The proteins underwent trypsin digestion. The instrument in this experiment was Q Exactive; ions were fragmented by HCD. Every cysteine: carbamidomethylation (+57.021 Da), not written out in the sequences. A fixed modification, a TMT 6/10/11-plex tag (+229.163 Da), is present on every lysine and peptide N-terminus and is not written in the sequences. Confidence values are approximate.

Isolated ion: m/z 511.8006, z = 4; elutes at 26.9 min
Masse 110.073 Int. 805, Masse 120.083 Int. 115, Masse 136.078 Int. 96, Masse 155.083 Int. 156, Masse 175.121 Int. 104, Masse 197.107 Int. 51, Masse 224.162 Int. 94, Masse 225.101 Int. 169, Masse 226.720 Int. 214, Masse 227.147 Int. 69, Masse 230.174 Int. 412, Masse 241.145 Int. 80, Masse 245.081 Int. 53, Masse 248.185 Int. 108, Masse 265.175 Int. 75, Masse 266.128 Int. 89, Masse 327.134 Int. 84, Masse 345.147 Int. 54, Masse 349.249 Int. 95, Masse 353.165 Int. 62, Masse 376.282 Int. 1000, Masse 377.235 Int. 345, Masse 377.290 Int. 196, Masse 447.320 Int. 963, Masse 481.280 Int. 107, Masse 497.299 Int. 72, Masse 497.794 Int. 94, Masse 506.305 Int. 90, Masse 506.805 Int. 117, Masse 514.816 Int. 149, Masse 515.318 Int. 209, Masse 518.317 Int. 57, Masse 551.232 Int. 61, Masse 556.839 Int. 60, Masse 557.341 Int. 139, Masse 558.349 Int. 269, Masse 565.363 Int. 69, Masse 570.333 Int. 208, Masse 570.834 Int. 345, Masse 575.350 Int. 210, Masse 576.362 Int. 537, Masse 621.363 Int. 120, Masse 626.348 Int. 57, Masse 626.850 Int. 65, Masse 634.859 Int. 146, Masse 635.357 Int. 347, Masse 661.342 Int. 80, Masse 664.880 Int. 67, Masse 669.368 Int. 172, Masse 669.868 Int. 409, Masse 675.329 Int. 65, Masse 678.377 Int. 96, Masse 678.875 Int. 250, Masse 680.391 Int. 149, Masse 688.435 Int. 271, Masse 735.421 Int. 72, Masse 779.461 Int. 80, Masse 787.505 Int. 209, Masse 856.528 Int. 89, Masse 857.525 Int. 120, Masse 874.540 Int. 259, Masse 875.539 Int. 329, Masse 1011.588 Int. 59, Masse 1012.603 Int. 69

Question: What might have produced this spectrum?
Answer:
* FPTLVSHQESLEAK, confident

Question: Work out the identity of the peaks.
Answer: 110.073 is imm. H | 120.083 is imm. F | 197.107 is int(SH-CO) | 224.162 is y2++ | 225.101 is int(SH) | 230.174 is whole tag | 266.128 is int(HQ) | 327.134 is int(QES-H2O) | 345.147 is int(QES) | 349.249 is a1+ | 353.165 is int(SHQ) | 376.282 is y1+ | 377.290 is y1+ iso1 | 447.320 is y2+ | 497.299 is b7-H2O++ | 506.305 is b7++ | 557.341 is b3-H2O+ | 558.349 is y3-H2O+ | 570.333 is b8++ | 575.350 is b3+ | 576.362 is y3+ | 626.348 is b9-NH3++ | 626.850 is b9-NH3++ iso1 | 634.859 is b9++ | 635.357 is int(PTLVSH) | 669.368 is b10-H2O++ | 669.868 is b10-NH3++ | 678.377 is b10++ | 678.875 is y10++ | 688.435 is b4+ | 735.421 is y11++ | 787.505 is b5+ | 856.528 is b6-H2O+ | 874.540 is b6+ | 1011.588 is b7+ | 1012.603 is b7+ iso1

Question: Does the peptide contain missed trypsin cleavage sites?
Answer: No site was missed.

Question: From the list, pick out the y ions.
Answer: y1, y2, y3, y10 and y11.

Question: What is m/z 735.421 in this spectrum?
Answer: The annotation at m/z 735.421 is y11++, which stands for the last 11 residues (LVSHQESLEAK), charge 2+.